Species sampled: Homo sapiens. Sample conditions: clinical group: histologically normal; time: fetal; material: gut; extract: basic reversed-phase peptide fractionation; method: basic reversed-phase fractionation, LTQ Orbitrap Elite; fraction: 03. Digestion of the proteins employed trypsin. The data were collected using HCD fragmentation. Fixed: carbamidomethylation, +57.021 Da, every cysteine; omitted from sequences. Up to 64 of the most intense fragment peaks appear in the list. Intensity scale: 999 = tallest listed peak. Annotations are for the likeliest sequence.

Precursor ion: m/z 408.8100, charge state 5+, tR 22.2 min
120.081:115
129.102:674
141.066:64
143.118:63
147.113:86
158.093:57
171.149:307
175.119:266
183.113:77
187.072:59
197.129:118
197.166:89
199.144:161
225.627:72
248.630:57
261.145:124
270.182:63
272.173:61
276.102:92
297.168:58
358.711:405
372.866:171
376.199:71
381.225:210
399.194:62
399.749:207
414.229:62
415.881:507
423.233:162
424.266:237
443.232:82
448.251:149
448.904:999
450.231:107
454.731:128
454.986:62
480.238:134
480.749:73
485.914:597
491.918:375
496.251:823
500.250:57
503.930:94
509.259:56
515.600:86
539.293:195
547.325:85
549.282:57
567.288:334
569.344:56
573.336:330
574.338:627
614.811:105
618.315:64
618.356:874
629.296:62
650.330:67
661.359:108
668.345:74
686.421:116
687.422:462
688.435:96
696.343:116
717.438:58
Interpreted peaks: y(1) +R at 175.119, y(5)^2 at 358.711, y(6)^2 +E at 423.233, y(7)^2 +D at 480.749, y(8)^3 +R at 372.866, y(9)^3 +E at 415.881, y(10)^3 +V at 448.904, y(11)^3 +E at 491.918, y(12)^3 +A at 515.600, b(3) +[Gln->pyro-Glu]-QLR at 381.225, b(4) +D at 496.251, b(4)^2 at 248.630, b(5) +A at 567.288, b(10)^3 at 399.194, y(1)-17 at 158.093, y(6)-18^2 at 414.229, b(5)-18 at 549.282, a(2) at 197.129, a(5) at 539.293, int. DA at 187.072
Assignment: [Gln->pyro-Glu]-QLRDAEVERDEERKQR [99%]
Modifications: cyclisation to pyroglutamate on the N-terminus | Formula: C82H138N30O31 | Matched intensity: 41% | Bonds covered: 10 of 15 | From protein: Myosin-14 (MYH14, Q7Z406)